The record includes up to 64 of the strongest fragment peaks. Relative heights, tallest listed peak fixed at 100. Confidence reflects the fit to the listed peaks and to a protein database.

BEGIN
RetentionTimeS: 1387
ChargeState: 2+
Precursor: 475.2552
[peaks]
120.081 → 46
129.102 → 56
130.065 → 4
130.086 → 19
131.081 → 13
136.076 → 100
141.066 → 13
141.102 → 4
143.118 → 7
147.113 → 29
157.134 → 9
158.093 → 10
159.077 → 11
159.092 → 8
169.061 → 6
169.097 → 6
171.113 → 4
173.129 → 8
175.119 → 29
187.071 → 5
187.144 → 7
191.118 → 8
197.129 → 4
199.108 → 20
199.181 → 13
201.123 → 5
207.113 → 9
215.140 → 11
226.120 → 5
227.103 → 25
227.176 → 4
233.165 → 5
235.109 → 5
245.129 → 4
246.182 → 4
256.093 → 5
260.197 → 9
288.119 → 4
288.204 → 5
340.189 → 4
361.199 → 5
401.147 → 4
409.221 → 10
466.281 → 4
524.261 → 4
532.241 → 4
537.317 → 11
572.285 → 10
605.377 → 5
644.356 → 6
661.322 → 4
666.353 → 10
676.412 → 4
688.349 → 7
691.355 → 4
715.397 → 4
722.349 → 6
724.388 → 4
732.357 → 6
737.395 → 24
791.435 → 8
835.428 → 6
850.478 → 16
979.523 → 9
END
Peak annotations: {"147.113": "y1 +K", "260.197": "y2 +I", "676.412": "y6", "791.435": "y7 +D", "159.077": "b2 +GT", "129.102": "y1-H2O", "130.086": "y1-NH3", "141.066": "b2-H2O", "256.093": "b3-H2O", "131.081": "a2"}
Peptide: GTDATMLIK - 0.99
Formula: C40H72N10O14S
Calculated mass: 948.4950 Da
Intensity explained: 23%
Protein match: Myosin VIIB (MYO7B, A0A8V0ZXA1)
Position in protein: 519-527
Observed mass: 948.496 Da
Residues the ladder does not order: G1-T2, A4-L7
Further peaks fit a co-eluting peptide: EGYPEIAEAYKR (3+, m/z 475.91): y1 175.119, b2 187.071, y3 466.281, y4 537.317, y6 737.395, y7 850.478, y8 979.523

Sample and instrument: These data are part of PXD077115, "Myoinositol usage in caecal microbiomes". Sample: Gallus gallus. Sample details: material: enrichment culture cell pellet from caecal digesta; treatment: 13C-labelled myo-inositol, 1 mM; dose: 1 mM; time: 8 hour incubation; medium: anaerobic minimal medium, 39 °C. Digested with trypsin. Spectra from Q Exactive HF, fragmentation method HCD.